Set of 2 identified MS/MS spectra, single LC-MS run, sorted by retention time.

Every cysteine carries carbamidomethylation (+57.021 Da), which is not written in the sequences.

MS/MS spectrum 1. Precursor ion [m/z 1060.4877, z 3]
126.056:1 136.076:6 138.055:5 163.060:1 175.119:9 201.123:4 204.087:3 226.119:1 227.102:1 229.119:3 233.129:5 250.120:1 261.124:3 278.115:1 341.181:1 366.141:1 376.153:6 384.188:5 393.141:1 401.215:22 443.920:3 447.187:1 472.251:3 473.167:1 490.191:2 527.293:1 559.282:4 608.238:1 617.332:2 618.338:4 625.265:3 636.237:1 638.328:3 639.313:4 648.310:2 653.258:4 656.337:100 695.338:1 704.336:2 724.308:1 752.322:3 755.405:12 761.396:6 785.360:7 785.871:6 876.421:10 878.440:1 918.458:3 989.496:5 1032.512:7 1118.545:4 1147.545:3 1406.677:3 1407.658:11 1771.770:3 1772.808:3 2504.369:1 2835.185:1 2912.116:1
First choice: KGDVKYADIESSNYMAPYDNYVPSAPER
Posterior probability: 90%
Modifications: none | Formula: C140H207N35O48S | Calculated mass: 3178.4553 Da | Mass error: -4.4 ppm | Cleavages seen: 12 of 27 | Organism: Homo sapiens
Ions assigned:
136.076 immonium Y
175.119 y1
201.123 int. DI-CO
227.102 int. PE
229.119 int. DI
233.129 int. PY-CO
250.120 int. NY-CO
261.124 int. PY
278.115 int. NY
376.153 int. PYD
384.188 y3-NH3
393.141 int. YDN
401.215 y3
447.187 int. APYD
472.251 y4
490.191 int. PYDN
559.282 y5
638.328 y6-H2O
639.313 y6-NH3
653.258 int. PYDNY
656.337 y6
695.338 b13-H2O 2+
704.336 b13 2+
752.322 int. PYDNYV
755.405 y7
785.871 b14 2+
918.458 y8
1032.512 y9
1147.545 y10
1407.658 b13
1772.808 b16

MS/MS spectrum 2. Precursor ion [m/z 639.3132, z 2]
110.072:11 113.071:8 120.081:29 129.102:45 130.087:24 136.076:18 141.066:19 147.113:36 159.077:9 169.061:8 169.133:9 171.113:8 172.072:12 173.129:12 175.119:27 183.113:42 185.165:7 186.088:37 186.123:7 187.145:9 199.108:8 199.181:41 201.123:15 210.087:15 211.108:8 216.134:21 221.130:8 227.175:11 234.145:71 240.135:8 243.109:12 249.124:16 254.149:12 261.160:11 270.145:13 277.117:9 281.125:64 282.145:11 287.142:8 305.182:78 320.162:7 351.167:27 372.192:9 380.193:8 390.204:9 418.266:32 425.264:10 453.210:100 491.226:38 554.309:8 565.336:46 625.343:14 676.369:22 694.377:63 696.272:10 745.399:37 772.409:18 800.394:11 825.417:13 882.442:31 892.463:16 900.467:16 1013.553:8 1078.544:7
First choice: [Gln->pyro-Glu]-QVANGMEFLASK
Posterior probability: 99%
Modifications: cyclisation to pyroglutamate on the N-terminus | Formula: C56H88N14O18S | Calculated mass: 1276.6122 Da | Mass error: -0.3 ppm | Cleavages seen: 10 of 11 | Organism: Homo sapiens
Ions assigned:
120.081 immonium F
129.102 y1-H2O
130.087 y1-NH3
141.066 int. AS-H2O
147.113 y1
159.077 int. AS
171.113 int. VA
172.072 int. NG
183.113 a2
186.088 int. AN
211.108 b2
216.134 y2-H2O
234.145 y2
243.109 int. ANG
249.124 int. EF-CO
254.149 a3
261.160 int. FL
277.117 int. EF
282.145 b3
305.182 y3
372.192 int. EFL-H2O
390.204 int. EFL
418.266 y4
453.210 b5
565.336 y5
676.369 y6-H2O
694.377 y6
696.272 b7-NH3
825.417 y7
882.442 y8

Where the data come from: Source species: Homo sapiens. Peptides were fragmented with HCD.